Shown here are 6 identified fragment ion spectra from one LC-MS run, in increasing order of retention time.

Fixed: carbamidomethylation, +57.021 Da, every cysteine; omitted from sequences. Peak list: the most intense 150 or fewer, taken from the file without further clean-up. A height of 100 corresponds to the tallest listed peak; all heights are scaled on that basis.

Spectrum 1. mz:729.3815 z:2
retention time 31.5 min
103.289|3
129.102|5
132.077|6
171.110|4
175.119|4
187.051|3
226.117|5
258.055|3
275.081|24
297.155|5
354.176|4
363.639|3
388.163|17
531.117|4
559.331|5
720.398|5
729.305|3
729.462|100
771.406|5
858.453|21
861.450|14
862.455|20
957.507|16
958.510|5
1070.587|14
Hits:
- NCIIVSPDAGGAKR	secure, 99%
Modified residues: only the fixed ones; Measured neutral mass: 1456.748 Da
Ion assignments:
y(1)	175.119
b(2)-NH3	258.055
b(2)	275.081
b(3)	388.163
y(6)	559.331
y(8)	771.406
y(9)	858.453
y(10)	957.507
y(10) M+1	958.510
y(11)	1070.587

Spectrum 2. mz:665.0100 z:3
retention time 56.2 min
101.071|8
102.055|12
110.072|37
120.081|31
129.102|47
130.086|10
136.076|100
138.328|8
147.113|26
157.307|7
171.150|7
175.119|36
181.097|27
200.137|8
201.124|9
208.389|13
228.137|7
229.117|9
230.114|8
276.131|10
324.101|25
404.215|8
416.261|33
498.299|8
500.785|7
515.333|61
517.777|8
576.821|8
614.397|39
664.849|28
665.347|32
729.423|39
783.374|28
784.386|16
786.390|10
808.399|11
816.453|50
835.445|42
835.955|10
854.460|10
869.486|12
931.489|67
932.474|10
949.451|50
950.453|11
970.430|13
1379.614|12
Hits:
- YCIRLENLDSDVVQLR	secure, 99%
Modified residues: only the fixed ones; Protein: Polymerase delta-interacting protein 2 (POLDIP2, Q9Y2S7); Residues: 265-280; Measured neutral mass: 1992.008 Da
Ion assignments:
Q immonium	101.071
E immonium	102.055
Y immonium	136.076
y(1)	175.119
int(LD-CO)	201.124
int(LD)	229.117
b(2)	324.101
y(3)	416.261
y(4)-NH3	498.299
y(4)	515.333
y(5)	614.397
y(6)	729.423
y(7)	816.453
y(8)	931.489
b(7)	949.451
b(7) M+1	950.453
b(11)	1379.614

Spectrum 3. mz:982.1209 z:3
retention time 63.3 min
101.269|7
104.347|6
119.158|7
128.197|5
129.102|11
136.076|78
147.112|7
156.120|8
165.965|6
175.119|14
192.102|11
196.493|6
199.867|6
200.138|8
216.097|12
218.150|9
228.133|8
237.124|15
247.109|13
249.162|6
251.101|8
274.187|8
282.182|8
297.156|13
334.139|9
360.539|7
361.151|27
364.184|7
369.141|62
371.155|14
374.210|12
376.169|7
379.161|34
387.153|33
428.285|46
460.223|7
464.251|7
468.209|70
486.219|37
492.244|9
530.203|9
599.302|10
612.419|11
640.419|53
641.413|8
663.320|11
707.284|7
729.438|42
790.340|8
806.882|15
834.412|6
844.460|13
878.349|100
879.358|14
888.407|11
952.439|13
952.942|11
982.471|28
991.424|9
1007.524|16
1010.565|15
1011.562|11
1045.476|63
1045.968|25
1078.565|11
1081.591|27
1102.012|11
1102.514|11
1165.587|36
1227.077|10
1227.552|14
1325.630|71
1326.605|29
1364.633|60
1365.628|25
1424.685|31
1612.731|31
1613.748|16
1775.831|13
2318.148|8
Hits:
- YTNLSYIGEGAYGMVCSAYDNVNKVR	secure, 99%
Modified residues: only the fixed ones; Protein: Mitogen-activated protein kinase 1 (MAPK1, P28482); Residues: 25-50; Measured neutral mass: 2943.341 Da
Ion assignments:
Y immonium	136.076
y(1)	175.119
int(NL-CO)	200.138
int(TN)	216.097
int(NL)	228.133
a(2)	237.124
b(2)-H2O	247.109
int(SY)	251.101
y(2)	274.187
b(3)-H2O	361.151
int(LSY)	364.184
b(3)	379.161
a(4)	464.251
b(4)	492.244
y(11)++	663.320
y(6)	729.438
y(14)++	806.882
y(7)	844.460
y(15)++	888.407
y(17)++	952.439
y(17)++ M+1	952.942
y(8)	1007.524
y(19)++	1045.476
y(9)	1078.565
y(20)++	1102.012
y(20)++ M+1	1102.514
y(10)	1165.587
y(22)++	1227.077
y(11)	1325.630
y(12)	1424.685
y(14)	1612.731
y(14) M+1	1613.748
y(15)	1775.831

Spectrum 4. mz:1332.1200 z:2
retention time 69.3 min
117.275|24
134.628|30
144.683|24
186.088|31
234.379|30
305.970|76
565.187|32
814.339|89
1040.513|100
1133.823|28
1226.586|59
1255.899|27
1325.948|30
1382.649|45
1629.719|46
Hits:
- GQVSTATFLESCGVADLITTCYGGR	probable, 90%
Modified residues: only the fixed ones; Protein: Glycerol-3-phosphate dehydrogenase 1-like protein (GPD1L, Q8N335); Residues: 247-271; Measured neutral mass: 2662.225 Da
Ion assignments:
b(2)	186.088
y(7)	814.339
y(9)	1040.513
y(11)	1226.586
y(13)	1382.649
y(15)	1629.719

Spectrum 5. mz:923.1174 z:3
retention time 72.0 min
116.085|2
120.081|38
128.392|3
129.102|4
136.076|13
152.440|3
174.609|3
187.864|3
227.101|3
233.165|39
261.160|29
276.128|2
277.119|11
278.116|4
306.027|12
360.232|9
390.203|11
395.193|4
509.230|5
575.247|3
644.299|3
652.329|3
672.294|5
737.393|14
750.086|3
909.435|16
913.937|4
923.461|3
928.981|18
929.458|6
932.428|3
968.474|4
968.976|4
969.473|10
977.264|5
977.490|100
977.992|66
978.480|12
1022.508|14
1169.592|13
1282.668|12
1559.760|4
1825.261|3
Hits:
- LFEYGGFPPEANYLFLGDYVDRGK	probable, 90%
Modified residues: none; Protein: Serine/threonine-protein phosphatase PP1-beta catalytic subunit (PPP1CB, P62140); Residues: 74-97; Measured neutral mass: 2766.330 Da
Ion assignments:
F immonium	120.081
y(1)-H2O	129.102
Y immonium	136.076
int(PE)	227.101
a(2)	233.165
b(2)	261.160
int(FE)	277.119
y(3)	360.232
b(3)	390.203
int(PPEA)	395.193
int(PPEAN)	509.230
int(PEANY)	575.247
int(PPEANY)	672.294
y(6)	737.393
y(8)	909.435
y(17)-H2O++	968.474
y(17)-H2O++ M+1	968.976
y(17)++	977.490
y(17)++ M+1	977.992
y(9)	1022.508
y(10)	1169.592
y(11)	1282.668
y(13)	1559.760

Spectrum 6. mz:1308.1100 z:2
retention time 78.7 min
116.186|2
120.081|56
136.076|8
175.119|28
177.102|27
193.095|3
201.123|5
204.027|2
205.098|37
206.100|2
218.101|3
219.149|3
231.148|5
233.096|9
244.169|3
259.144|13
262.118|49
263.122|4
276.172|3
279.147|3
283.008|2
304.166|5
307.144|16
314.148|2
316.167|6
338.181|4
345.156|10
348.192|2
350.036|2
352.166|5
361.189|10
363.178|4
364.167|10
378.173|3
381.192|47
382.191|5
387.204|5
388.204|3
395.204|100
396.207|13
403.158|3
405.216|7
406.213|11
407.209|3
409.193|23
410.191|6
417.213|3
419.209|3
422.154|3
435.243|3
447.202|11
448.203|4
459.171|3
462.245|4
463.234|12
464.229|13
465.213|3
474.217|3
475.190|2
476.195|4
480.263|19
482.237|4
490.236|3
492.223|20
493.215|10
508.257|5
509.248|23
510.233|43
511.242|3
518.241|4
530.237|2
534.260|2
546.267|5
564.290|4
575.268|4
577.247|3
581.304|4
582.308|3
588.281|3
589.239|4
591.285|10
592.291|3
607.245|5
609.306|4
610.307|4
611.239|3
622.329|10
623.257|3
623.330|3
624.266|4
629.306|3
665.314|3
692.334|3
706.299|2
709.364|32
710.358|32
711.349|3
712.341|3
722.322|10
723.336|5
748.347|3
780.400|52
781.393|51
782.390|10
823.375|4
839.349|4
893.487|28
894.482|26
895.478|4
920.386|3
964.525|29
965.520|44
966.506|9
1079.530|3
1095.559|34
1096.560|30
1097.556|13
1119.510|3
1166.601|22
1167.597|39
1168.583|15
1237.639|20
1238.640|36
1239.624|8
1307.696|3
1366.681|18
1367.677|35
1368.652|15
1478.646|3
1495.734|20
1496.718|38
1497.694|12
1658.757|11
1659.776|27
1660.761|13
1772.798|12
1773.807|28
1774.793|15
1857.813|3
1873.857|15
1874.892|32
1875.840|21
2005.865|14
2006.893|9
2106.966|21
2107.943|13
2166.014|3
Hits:
- GFGFVTM[Oxidation]TNYDEAAMAIASLNGYR	probable, 90%
Modified residues: oxidation on M7; Measured neutral mass: 2614.205 Da
Ion assignments:
F immonium	120.081
Y immonium	136.076
y(1)	175.119
a(2)	177.102
int(VT)	201.123
b(2)	205.098
b(2) M+1	206.100
b(3)	262.118
b(3) M+1	263.122
int(GFV)	304.166
y(2)	338.181
int(FVT)	348.192
int(FGF)	352.166
y(3)-NH3	378.173
a(4)	381.192
int(AMAI)	387.204
y(3)	395.204
y(3) M+1	396.207
int(GFVT)	405.216
b(4)	409.193
a(5)	480.263
y(4)-NH3	492.223
b(5)	508.257
y(4)	509.248
b(6)-H2O	591.285
b(6)-H2O M+1	592.291
b(6)	609.306
y(5)	622.329
y(5) M+1	623.330
y(6)-NH3	692.334
y(6)	709.364
y(7)	780.400
y(8)	893.487
y(9)	964.525
y(10)	1095.559
y(10) M+1	1096.560
y(10) M+2	1097.556
y(11)	1166.601
y(12)	1237.639
y(13)	1366.681
y(18)	2006.893
b(20)	2106.966
y(19)	2107.943

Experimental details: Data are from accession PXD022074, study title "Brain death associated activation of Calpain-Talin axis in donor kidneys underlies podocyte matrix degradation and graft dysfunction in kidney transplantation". Sampled organism(s): Homo sapiens. Recorded for this sample: run type: fraction series; material: kidney cortex biopsy, pooled; fraction: gel slice 16. The digest was prepared with trypsin. Instrument used: Q Exactive HF.